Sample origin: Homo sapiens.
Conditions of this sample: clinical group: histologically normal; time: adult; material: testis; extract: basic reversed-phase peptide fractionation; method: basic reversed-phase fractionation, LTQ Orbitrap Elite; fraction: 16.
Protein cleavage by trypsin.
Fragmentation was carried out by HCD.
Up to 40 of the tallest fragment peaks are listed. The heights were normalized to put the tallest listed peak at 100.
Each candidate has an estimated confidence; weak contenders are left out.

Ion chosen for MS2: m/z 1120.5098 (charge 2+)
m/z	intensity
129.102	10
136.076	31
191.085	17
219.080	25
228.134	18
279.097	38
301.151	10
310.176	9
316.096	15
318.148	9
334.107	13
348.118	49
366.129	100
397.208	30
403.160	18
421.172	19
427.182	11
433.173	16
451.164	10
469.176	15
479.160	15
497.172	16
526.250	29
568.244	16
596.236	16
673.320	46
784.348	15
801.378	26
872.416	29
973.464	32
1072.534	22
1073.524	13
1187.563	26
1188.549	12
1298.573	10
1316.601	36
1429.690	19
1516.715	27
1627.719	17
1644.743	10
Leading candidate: YDSMVQSLEDVTAQFESYK
Probability: 99%
Modifications: none
Molecular formula: C98H146N22O36S
Precursor mass error: +2.7 ppm
Intensity explained: 87%
Observed mass: 2239.005 Da
Assigned peaks:
  310.176 y2
  397.208 y3
  526.250 y4
  673.320 y5
  801.378 y6
  872.416 y7
  973.464 y8
  1072.534 y9
  1187.563 y10
  1316.601 y11
  1429.690 y12
  1516.715 y13
  279.097 b2
  366.129 b3
  497.172 b4
  596.236 b5
  129.102 y1-H2O
  784.348 y6-NH3
  348.118 b3-H2O
  479.160 b4-H2O
  469.176 a4
  568.244 a5
  191.085 int SM-CO
  219.080 int SM
  228.134 int VQ
  301.151 int TAQ
  316.096 int DSM-H2O
  318.148 int SMV
  334.107 int DSM
  433.173 int DSMV
  136.076 immonium Y